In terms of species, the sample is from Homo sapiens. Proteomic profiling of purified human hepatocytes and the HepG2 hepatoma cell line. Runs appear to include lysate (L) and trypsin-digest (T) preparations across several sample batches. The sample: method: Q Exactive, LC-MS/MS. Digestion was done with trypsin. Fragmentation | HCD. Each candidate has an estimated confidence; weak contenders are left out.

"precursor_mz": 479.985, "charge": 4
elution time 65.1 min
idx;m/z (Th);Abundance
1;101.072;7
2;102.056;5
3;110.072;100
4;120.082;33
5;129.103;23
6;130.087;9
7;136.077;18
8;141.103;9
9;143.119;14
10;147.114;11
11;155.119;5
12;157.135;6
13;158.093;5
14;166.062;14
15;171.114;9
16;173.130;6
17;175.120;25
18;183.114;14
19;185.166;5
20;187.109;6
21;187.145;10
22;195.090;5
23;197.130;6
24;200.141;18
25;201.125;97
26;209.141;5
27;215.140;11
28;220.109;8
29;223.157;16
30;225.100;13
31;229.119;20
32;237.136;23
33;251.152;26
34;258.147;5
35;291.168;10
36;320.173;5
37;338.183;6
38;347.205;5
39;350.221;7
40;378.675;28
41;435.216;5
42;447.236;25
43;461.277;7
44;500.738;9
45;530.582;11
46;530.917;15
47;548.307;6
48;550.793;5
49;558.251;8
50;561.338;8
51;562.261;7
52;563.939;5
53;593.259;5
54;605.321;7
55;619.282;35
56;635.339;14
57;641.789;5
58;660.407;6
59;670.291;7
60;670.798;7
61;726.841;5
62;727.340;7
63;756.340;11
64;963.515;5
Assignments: 175.120 (y1 +R), 447.236 (y4 +GTN), 562.261 (y5 +D), 619.282 (y6 +G), 756.340 (y7 +H), 378.675 (y7^2), 435.216 (y8^2 +L), 500.738 (y9^2 +M), 558.251 (y10^2 +N[Deamidated]), 670.291 (y12^2 +SH), 726.841 (y13^2 +L), 530.582 (y14^3 +H), 229.119 (b2 +DL), 158.093 (y1-17), 727.340 (b13-17^2), 201.125 (a2), 195.090 (int(HG)), 209.141 (int(VH-28)), 223.157 (int(HL-28)), 225.100 (int(SH)), 237.136 (int(VH)), 251.152 (int(HL)), 320.173 (int(HLS-18)), 338.183 (int(HLS)), 350.221 (int(LVH)), 110.072 (imm. H), 530.917 (y14^3 M+1), 670.798 (y12^2 M+1)
Call: DLVHLSHN[Deamidated]MLHGDGTNR (prob. 0.99)
Elemental formula: C79H125N27O27S | Theoretical neutral mass: 1915.8959 Da | Intensity explained: 61% | Species: Homo sapiens | Neutral mass: 1915.911 Da